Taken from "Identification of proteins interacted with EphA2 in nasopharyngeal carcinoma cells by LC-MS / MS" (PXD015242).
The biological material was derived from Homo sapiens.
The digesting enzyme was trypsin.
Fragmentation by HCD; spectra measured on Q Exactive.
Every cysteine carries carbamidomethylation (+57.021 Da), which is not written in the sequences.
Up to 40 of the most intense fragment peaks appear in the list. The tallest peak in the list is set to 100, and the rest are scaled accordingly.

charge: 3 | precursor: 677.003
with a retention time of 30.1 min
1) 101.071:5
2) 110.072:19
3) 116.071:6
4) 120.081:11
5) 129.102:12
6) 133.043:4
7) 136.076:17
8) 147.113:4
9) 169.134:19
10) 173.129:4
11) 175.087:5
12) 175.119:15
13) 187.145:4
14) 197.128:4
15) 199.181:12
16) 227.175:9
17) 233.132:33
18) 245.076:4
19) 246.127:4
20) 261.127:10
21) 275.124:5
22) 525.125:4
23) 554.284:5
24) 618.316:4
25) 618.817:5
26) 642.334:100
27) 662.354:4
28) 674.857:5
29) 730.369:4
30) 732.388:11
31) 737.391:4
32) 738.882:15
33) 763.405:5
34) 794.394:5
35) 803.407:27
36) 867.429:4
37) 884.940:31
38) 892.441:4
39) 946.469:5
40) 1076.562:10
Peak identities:
m/z 175.12: y_1 +R
m/z 554.28: y_9++
m/z 618.32: y_10++ +Q
m/z 674.86: y_11++ +L
m/z 738.88: y_12++ +Q
m/z 803.41: y_13++ +E
m/z 884.94: y_14++ +Y
m/z 261.13: b_2 +M[Oxidation]L
m/z 730.37: y_12-NH3++
m/z 197.13: b_2-CH4SO
m/z 233.13: a_2
m/z 101.07: immonium Q
m/z 120.08: immonium F
m/z 136.08: immonium Y
m/z 618.82: y_10++ M+1
Proposed peptides:
  M[Oxidation]LYEQLQSNSLFNNRR - 90%
PTMs: oxidation on M1
Formula: C86H137N27O28S
Theoretical neutral mass: 2027.9847 Da
Intensity explained: 42%
Cleavages seen: 7 of 15
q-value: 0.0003
Protein match: Putative ATP-dependent RNA helicase DHX57 (DHX57, Q6P158)
Residues: 862-877